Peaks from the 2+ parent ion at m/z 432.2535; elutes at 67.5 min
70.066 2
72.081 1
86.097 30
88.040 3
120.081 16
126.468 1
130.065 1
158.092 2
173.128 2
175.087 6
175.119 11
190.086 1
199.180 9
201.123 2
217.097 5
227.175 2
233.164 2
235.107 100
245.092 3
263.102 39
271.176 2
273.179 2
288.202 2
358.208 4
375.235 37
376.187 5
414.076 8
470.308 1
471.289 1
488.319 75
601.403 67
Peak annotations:
- 175.119: y1 +R
- 288.202: y2 +L
- 375.235: y3 +S
- 488.319: y4 +I
- 601.403: y5 +L
- 263.102: b2 +DF
- 376.187: b3 +L
- 158.092: y1-NH3
- 271.176: y2-NH3
- 358.208: y3-NH3
- 470.308: y4-H2O
- 471.289: y4-NH3
- 245.092: b2-H2O
- 88.040: a1
- 235.107: a2
- 173.128: internal-IS-CO
- 199.180: internal-LI-CO
- 201.123: internal-IS
- 227.175: internal-LI
- 86.097: imm L/I
- 120.081: imm F
Putative IDs:
* DFLISLR (99%)
Modified residues: none; Calculated monoisotopic mass: 862.4913 Da; Cleavages seen: 5 of 6; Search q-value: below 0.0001; Protein match: Importin N-terminal domain-containing protein (SMACR_02502, A0A8S8ZG42)

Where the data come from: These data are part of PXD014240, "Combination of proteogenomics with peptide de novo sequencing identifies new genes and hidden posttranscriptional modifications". The sample analysed here came from Sordaria macrospora. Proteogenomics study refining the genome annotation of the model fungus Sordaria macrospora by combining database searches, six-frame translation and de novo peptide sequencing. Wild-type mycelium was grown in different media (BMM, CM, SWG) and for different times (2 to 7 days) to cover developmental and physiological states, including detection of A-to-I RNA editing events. Experimental condition: strain: R19027 (wild type); genotype: wild type; genome: PRJNA391581; material: mycelium; time: 7 days; medium: BMM liquid medium; method: trypsin digestion, pH 8. Protein cleavage by trypsin.